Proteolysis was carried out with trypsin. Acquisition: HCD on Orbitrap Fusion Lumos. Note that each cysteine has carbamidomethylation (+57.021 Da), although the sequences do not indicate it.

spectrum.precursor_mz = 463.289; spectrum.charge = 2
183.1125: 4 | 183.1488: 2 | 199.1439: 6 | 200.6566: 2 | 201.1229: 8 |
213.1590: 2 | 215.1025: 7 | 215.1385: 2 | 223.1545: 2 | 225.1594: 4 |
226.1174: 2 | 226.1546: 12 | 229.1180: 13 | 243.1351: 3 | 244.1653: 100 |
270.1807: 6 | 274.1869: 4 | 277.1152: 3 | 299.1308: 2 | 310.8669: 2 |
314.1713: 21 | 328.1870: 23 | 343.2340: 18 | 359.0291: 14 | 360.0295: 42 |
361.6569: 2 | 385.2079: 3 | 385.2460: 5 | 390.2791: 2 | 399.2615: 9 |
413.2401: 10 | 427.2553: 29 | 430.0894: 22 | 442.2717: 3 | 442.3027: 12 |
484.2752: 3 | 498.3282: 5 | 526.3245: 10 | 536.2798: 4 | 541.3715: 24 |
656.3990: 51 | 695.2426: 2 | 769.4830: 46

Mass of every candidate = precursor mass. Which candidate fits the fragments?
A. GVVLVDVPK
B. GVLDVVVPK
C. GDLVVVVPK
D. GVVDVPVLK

Answer: B
Matched b and y fragment ions: 4 for A, 10 for B, 6 for C and 2 for D.

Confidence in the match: confident, 99%
Fragment matches:
199.1439	VV internal
201.1229	LD-CO internal
213.1590	VL internal
215.1025	DV internal
226.1546	y2-H2O+
229.1180	LD internal
244.1653	y2+
270.1807	b3+
314.1713	DVV internal
328.1870	VLD internal
343.2340	y3+
385.2079	b4+
385.2460	y7++
413.2401	DVVV internal
427.2553	VLDV internal
442.3027	y4+
484.2752	b5+
541.3715	y5+
656.3990	y6+
769.4830	y7+